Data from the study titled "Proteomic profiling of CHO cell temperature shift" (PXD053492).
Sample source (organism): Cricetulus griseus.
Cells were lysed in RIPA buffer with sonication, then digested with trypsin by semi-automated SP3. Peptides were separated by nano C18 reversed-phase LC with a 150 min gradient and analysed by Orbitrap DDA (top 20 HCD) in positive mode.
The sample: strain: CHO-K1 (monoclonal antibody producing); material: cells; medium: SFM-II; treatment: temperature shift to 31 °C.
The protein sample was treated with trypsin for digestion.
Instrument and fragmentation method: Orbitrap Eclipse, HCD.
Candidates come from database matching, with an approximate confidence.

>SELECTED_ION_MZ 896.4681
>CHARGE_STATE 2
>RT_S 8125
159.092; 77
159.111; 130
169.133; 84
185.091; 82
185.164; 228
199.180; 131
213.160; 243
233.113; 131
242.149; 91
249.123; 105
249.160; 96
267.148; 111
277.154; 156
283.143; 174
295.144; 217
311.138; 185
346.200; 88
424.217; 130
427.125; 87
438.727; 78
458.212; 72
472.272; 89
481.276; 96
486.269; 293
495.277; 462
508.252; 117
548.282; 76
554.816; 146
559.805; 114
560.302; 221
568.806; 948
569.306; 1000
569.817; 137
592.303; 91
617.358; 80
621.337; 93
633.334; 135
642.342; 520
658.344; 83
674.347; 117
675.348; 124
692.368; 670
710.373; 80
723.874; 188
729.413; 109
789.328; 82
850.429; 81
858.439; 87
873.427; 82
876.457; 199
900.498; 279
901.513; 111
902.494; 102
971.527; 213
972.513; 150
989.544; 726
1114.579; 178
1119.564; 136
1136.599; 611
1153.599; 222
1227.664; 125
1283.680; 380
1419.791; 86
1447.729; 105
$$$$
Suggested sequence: QLHELAPSIFFYLVD
Probability: 99%
Modifications: none | Molecular formula: C87H126N18O23 | Theoretical neutral mass: 1790.9243 Da | Precursor error: -1.5 ppm | Intensity explained: 74% | Bond coverage: 10 of 14 | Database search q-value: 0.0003 | Observed mass: 1790.922 Da | Peptide ends: one end was not made by the enzyme
Fragment annotation: 185.091 = int(PS) | 185.164 = int(LV-CO) | 213.160 = int(LV) | 233.113 = y2 | 242.149 = b2 | 249.160 = int(YL-CO) | 267.148 = int(FF-CO) | 277.154 = int(YL) | 283.143 = int(FY-CO) | 295.144 = int(FF) | 311.138 = int(FY) | 346.200 = y3 | 438.727 = b8++ | 486.269 = b9-H2O++ | 495.277 = b9++ | 508.252 = b4 | 559.805 = b10-H2O++ | 560.302 = b10-NH3++ | 568.806 = b10++ | 569.306 = b10++ isotope | 621.337 = b5 | 633.334 = b11-H2O++ | 642.342 = b11++ | 675.348 = b6-NH3 | 692.368 = b6 | 723.874 = b12++ | 858.439 = b8-H2O | 876.457 = b8 | 971.527 = b9-H2O | 972.513 = b9-NH3 | 989.544 = b9 | 1136.599 = b10 | 1153.599 = y10-H2O | 1283.680 = b11